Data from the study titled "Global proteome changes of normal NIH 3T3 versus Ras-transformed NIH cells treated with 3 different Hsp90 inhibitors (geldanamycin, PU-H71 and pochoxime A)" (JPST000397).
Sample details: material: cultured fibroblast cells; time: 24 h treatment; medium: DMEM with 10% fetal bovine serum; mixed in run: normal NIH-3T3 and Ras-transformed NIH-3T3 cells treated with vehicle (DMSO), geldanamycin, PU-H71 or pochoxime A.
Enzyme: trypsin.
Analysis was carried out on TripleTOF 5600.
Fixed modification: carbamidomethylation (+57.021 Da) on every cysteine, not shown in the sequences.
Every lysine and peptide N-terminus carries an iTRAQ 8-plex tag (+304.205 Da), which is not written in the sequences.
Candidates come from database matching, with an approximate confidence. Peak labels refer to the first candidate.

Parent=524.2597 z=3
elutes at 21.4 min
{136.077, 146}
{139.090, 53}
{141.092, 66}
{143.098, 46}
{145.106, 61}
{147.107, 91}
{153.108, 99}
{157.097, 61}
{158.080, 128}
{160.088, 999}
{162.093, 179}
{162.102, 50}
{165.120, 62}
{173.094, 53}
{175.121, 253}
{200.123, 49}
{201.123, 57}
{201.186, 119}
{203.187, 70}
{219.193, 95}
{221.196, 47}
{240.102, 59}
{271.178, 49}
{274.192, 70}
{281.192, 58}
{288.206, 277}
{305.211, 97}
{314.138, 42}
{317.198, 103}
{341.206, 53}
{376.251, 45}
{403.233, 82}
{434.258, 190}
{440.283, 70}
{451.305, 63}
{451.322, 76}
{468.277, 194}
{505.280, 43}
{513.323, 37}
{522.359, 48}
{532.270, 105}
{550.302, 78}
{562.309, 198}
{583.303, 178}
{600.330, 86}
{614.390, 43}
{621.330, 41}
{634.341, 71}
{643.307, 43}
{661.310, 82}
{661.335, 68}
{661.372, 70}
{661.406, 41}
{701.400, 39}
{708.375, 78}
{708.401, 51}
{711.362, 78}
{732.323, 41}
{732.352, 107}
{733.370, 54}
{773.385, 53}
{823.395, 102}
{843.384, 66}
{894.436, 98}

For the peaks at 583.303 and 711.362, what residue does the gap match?
Peak-to-peak difference 128.059; matches glutamine (Q), residue mass 128.059.

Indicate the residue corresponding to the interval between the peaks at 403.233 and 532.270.
They sit 129.037 apart, and that matches glutamate (E) (residue mass 129.043).

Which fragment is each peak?
288.206 [y2]; 175.121 [y1]; 468.277 [b1]; 583.303 [b2]; 136.077 [immonium Y]; 732.352 [y6]; 532.270 [y4]; 305.211 [tag ion]; 403.233 [y3]; 661.310 [y5]; 711.362 [b3]; 440.283 [a1]; 843.384 [y7-NH3]; 271.178 [y2-NH3]; 643.307 [y5-H2O]

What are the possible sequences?
YDQQAEEDLR [99%]

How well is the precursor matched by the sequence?
Theory gives m/z 524.2599; the error is then -0.3 ppm.

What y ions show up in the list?
y1, y2, y3, y4, y5 and y6.

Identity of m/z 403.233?
m/z: 403.233 | Ion: y3 | Description: the last 3 residues (DLR), charge 1+

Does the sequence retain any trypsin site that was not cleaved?
There are none.